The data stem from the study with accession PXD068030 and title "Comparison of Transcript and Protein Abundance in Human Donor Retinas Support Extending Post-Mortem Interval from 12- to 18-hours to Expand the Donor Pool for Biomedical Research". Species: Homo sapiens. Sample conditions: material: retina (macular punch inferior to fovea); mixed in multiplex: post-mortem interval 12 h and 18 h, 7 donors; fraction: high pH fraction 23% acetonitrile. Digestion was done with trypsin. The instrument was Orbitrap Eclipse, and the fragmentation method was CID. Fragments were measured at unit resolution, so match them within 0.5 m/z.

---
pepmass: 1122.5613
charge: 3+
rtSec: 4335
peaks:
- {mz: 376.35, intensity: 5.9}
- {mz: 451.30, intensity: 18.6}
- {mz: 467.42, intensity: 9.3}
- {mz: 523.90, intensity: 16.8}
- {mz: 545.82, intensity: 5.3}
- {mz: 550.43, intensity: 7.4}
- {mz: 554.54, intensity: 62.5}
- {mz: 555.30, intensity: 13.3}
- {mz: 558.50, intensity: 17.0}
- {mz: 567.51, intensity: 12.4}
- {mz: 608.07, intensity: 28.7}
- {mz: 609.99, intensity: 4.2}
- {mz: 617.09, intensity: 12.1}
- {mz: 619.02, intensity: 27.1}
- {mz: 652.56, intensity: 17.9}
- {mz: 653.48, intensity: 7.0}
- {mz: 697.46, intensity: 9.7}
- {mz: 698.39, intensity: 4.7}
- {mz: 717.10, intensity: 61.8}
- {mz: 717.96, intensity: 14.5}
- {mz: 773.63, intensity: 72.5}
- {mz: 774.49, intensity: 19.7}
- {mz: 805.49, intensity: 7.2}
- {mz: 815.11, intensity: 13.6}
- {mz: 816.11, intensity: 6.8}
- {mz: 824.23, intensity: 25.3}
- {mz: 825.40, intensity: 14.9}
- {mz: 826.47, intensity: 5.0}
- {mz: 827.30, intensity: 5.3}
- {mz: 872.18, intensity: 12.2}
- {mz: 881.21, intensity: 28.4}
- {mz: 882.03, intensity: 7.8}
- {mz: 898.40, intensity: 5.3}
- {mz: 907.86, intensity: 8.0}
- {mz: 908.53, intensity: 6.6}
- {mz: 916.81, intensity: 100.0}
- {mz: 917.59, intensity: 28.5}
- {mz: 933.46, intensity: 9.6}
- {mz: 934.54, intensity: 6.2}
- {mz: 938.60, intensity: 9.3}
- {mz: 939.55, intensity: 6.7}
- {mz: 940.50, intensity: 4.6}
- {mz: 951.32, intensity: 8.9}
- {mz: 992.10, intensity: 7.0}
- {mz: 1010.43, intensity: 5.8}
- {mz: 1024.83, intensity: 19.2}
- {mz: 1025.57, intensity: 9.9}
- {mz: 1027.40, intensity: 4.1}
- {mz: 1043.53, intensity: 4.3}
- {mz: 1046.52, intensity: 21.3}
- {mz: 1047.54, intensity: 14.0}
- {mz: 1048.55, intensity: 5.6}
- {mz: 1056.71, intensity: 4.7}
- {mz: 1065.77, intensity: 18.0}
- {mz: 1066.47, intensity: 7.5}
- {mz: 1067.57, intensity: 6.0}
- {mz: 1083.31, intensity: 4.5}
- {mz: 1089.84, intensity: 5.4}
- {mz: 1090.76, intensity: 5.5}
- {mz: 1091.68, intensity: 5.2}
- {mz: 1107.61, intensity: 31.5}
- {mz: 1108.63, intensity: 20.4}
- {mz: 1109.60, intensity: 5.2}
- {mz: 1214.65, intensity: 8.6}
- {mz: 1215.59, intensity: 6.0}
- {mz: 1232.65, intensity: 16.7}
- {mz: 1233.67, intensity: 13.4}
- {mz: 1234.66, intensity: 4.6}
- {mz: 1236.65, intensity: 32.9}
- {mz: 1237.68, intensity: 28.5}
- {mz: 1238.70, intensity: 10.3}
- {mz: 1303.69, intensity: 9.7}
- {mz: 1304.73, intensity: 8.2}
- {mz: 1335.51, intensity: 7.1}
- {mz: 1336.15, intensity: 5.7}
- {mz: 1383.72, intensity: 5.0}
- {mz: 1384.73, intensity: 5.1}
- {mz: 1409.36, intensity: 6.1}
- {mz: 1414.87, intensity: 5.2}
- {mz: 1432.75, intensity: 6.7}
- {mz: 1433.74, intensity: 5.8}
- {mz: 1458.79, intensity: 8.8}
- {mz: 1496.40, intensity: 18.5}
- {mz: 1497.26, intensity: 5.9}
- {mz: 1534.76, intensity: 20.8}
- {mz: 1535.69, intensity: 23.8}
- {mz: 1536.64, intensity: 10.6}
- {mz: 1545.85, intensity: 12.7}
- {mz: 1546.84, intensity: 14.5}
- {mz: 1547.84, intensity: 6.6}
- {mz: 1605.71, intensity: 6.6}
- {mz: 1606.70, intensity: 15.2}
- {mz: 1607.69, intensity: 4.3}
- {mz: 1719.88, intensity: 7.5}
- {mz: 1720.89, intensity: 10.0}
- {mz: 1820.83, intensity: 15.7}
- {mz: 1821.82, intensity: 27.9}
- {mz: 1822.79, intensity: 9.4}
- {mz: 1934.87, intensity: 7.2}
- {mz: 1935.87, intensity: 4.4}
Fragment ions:
b14++: 916.81
b11++: 773.63
y7++: 554.54
b10++: 717.10
y8: 1236.65
y7: 1107.61
y8 M+1: 1237.68
b13++: 881.21
y8++: 619.02
b12++: 824.23
y10 M+1: 1535.69
b6: 1046.52
y10: 1534.76
y7 M+1: 1108.63
y1: 451.30
b16++: 1065.77
b9++: 652.56
b6++: 523.90
b8: 1232.65
y13: 1820.83
b11 M+1: 1546.84
b6 M+1: 1047.54
b12-H2O++: 815.11
b8 M+1: 1233.67
b11: 1545.85
b7++: 567.51
b13-H2O++: 872.18
b8++: 617.09
y3: 697.46
b9: 1303.69
b5: 933.46
b5++: 467.42
b9 M+1: 1304.73
y12: 1719.88
y2: 550.43
b4: 805.49
b15++: 992.10
b10: 1432.75
y11: 1605.71
b5 M+1: 934.54
b1: 376.35
y6: 1010.43
b10 M+1: 1433.74
y9 M+1: 1384.73
y9: 1383.72
y3 M+1: 698.39
Suggested sequence: (tmtpro)-AYHEQLSVAEITNAC(triox)FEPANQM(ox)VK(tmtpro)
Conf.: highly likely
PTMs: a TMTpro tag on the N-terminus, trioxidation on C15, oxidation on M22 and a TMTpro tag on K24
Precursor error: +1.7 ppm
Explained intensity: 64%
Neutral mass: 3364.662 Da
Order not shown by the fragments: Y2-E4, A19-Q21